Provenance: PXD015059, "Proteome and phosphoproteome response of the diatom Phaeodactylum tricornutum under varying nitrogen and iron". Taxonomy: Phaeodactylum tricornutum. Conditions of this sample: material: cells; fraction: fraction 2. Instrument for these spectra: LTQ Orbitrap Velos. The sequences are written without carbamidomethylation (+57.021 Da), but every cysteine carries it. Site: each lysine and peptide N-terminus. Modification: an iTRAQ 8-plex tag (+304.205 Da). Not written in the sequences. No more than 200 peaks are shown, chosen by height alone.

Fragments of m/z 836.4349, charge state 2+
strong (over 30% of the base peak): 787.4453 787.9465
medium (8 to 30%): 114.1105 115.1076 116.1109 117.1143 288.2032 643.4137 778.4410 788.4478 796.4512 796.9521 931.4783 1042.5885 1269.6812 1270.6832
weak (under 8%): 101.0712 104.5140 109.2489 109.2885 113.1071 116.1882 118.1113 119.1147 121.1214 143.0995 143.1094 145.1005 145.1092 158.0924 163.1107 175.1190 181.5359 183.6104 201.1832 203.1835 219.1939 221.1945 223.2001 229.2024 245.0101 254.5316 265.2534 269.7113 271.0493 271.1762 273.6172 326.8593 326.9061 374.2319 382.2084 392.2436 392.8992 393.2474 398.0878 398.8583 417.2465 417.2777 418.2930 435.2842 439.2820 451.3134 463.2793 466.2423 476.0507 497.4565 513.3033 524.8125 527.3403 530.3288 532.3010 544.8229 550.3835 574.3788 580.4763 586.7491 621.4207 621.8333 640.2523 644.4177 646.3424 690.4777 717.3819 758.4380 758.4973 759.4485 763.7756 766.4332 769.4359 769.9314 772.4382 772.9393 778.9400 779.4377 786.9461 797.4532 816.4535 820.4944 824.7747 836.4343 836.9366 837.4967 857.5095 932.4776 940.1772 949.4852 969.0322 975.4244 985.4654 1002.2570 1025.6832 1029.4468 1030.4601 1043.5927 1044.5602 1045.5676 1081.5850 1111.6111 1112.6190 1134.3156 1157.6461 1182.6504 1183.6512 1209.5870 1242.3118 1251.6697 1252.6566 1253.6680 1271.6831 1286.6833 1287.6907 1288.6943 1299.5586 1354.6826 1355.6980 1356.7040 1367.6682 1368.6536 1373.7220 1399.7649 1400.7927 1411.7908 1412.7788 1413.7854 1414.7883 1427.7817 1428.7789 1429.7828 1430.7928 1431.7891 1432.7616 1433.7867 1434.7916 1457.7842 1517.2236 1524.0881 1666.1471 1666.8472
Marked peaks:
175.1190: y1
288.2032: y2
417.2465: y3
530.3288: y4
643.4137: y5
758.4380: y6
857.5095: y7
1042.5885: y9
1209.5870: y10
392.2436: b1
463.2793: b2
1029.4468: b7
158.0924: y1-NH3
271.1762: y2-NH3
513.3033: y4-NH3
1111.6111: y10-H3PO4
1182.6504: y11-H3PO4
532.3010: b3-H3PO4
717.3819: b5-H3PO4
816.4535: b6-H3PO4
931.4783: b7-H3PO4
1044.5602: b8-H3PO4
1157.6461: b9-H3PO4
1286.6833: b10-H3PO4
1399.7649: b11-H3PO4
435.2842: a2
787.4453: precursor-H3PO4(2+)
836.4343: precursor(2+)
101.0712: imm Q
113.1071: tag reporter
114.1105: tag reporter
115.1076: tag reporter
116.1109: tag reporter
117.1143: tag reporter
118.1113: tag reporter
119.1147: tag reporter
121.1214: tag reporter
393.2474: b1 13C
644.4177: y5 13C
759.4485: y6 13C
787.9465: precursor-H3PO4(2+) 13C
788.4478: precursor-H3PO4(2+) 13C2
836.9366: precursor(2+) 13C
932.4776: b7-H3PO4 13C
1030.4601: b7 13C
1043.5927: y9 13C
1045.5676: b8-H3PO4 13C
1112.6190: y10-H3PO4 13C
1183.6512: y11-H3PO4 13C
1287.6907: b10-H3PO4 13C
1288.6943: b10-H3PO4 13C2
Best match: SAS(+79.97)GQVDILELR (99%)
Formula: C61[13C]7H119N19[15N]O26P
Mass error: +0.3 ppm
Share of listed intensity explained: 65%
Backbone bonds with an ion: 10 of 11
Measured neutral mass: 1670.855 Da